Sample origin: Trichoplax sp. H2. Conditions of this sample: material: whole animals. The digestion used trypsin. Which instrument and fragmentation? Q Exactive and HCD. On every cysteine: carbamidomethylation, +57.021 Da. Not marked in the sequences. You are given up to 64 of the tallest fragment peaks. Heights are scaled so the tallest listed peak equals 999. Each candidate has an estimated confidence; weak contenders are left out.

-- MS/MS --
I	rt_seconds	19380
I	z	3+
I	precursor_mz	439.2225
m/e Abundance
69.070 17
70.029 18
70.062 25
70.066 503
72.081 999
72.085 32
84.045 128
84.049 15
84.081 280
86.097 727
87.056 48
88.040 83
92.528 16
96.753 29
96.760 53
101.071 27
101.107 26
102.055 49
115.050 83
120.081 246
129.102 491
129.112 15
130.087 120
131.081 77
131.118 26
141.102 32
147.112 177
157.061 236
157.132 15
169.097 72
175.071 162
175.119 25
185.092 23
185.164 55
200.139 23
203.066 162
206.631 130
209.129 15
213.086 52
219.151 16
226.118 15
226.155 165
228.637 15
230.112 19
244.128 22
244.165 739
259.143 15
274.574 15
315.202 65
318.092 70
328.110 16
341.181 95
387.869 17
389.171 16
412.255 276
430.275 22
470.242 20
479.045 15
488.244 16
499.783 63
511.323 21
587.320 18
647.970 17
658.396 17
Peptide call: SDDPDKFVPAPK (confidence 99%)
Modified residues: none; Chemical formula: C59H90N14O20; Bond coverage: 8 of 11; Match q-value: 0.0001; Source protein: Aminotransferase class I/classII large domain-containing protein (TRIADDRAFT_53439, B3RP84); Precursor neutral mass: 1314.646 Da; Residues the ladder does not order: S1-D2, P4-K6
Peak assignments: 72.08 (imm(V)); 244.17 (y2); 70.07 (imm(P)); 129.10 (y1-H2O); 84.08 (imm(K-NH3)); 412.26 (y4); 120.08 (imm(F)); 147.11 (y1); 226.16 (y2-H2O); 175.07 (a2); 203.07 (b2); 206.63 (y4++); 130.09 (y1-NH3); 341.18 (PDK internal); 88.04 (imm(D)); 169.10 (PA internal); 318.09 (b3); 315.20 (y3); 499.78 (y9++); 213.09 (DP internal); 141.10 (PA-CO internal); 101.11 (imm(K)); 185.09 (DP-CO internal); 244.13 (DK internal); 511.32 (y5); 587.32 (PDKFV internal); 658.40 (y6)